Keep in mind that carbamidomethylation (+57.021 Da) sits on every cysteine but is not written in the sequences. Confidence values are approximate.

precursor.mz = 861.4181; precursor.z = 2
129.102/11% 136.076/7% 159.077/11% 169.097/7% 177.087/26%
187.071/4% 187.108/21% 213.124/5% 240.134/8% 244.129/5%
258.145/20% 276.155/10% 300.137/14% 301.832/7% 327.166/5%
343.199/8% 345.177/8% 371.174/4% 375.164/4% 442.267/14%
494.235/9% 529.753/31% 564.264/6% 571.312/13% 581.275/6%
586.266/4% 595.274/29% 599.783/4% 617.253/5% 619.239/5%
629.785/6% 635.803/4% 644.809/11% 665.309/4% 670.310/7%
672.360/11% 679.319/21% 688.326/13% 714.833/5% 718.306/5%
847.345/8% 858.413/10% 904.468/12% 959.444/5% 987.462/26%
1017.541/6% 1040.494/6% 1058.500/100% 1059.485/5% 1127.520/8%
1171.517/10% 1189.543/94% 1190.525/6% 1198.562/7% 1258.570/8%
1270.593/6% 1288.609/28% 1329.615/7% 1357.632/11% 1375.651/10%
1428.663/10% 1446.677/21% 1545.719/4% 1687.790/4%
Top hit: KDVVETGEEAMVSAVSA - 99%
Elemental formula: C71H120N18O29S
Explained intensity: 75%
Cleavages seen: 13 of 16
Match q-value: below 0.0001
Precursor neutral mass: 1720.822 Da
Order not shown by the fragments: K1-D2, G7-E8, S16-A17
Identified fragments:
- y2-H2O, 159.077
- internal-VS-H2O, 169.097
- y2, 177.087
- internal-GE, 187.071
- internal-VS, 187.108
- b2, 244.129
- y3-H2O, 258.145
- y3, 276.155
- b3, 343.199
- internal-SAVS, 345.177
- b4, 442.267
- b9^2+, 494.235
- b10^2+, 529.753
- b5, 571.312
- b11-H2O^2+, 586.266
- b11^2+, 595.274
- b12-H2O^2+, 635.803
- b12^2+, 644.809
- b6, 672.360
- b13-H2O^2+, 679.319
- b13^2+, 688.326
- b14-H2O^2+, 714.833
- b8, 858.413
- b9, 987.462
- b10-H2O, 1040.494
- b10, 1058.500
- b11, 1189.543
- b12-H2O, 1270.593
- b12, 1288.609
- b13-H2O, 1357.632
- b13, 1375.651
- b14-H2O, 1428.663
- b14, 1446.677

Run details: The sample originates from Sordaria macrospora. Recorded for this sample: strain: R19027 (wild type); genotype: wild type; genome: PRJNA391581; material: mycelium; time: 7 days; medium: BMM liquid medium; method: trypsin digestion, pH 8. The digestion used trypsin.